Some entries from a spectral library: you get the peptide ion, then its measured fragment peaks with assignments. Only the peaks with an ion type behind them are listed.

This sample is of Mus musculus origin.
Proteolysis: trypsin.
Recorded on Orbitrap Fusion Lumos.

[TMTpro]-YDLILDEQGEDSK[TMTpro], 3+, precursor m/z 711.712
136.075	17	immonium Y
305.214	31	intact tag
451.319	56	y1
538.351	33	y2
583.304	58	b2
653.378	16	y3
668.393	10	a3
696.388	100	b3
791.456	11	b4-H2O
809.471	61	b4
839.441	20	y5
922.557	12	b5
1037.580	14	b6
ID confidence: firm, 99%

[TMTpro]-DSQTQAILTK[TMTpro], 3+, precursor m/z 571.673
305.214	36	intact tag
420.241	41	b1
451.319	100	y1
507.273	31	b2
552.367	81	y2
607.336	11	a3
635.331	80	b3
647.440	9	y3-H2O
665.451	57	y3
718.368	23	b4-H2O
736.378	34	b4
778.535	9	y4
846.426	8	b5-H2O
864.437	28	b5
935.474	46	b6
ID confidence: firm, 99%

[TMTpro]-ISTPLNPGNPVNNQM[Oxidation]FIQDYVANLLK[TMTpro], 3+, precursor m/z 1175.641
120.081	10	immonium F
136.075	12	immonium Y
169.133	10	internal-PV-CO
197.128	7	internal-PV
211.144	7	internal-PL
228.134	7	internal-LN
229.093	6	internal-NN
243.109	6	internal-NQ
244.092	8	internal-QD
269.124	26	internal-NPG
305.214	39	intact tag
311.171	9	internal-NPV
325.187	15	internal-PLN
366.176	6	internal-PGNP
390.144	7	internal-NQM[Oxidation]
390.303	24	a1
418.298	64	b1
425.214	10	internal-NPVN
451.320	95	y1
487.320	8	b2-H2O
504.187	6	internal-NNQM[Oxidation]
505.330	36	b2
553.275	6	internal-PVNNQ
564.404	61	y2
578.384	10	a3
588.367	29	b3-H2O
606.377	77	b3
677.487	23	y3
788.522	13	a5
791.529	25	y4
816.514	37	b5
862.567	35	y5
902.562	22	a6
930.557	100	b6
961.633	20	y6
1124.695	11	y7
1170.680	6	a9
1181.650	6	b9-NH3
1198.672	37	b9
1367.782	11	y9
ID confidence: firm, 99%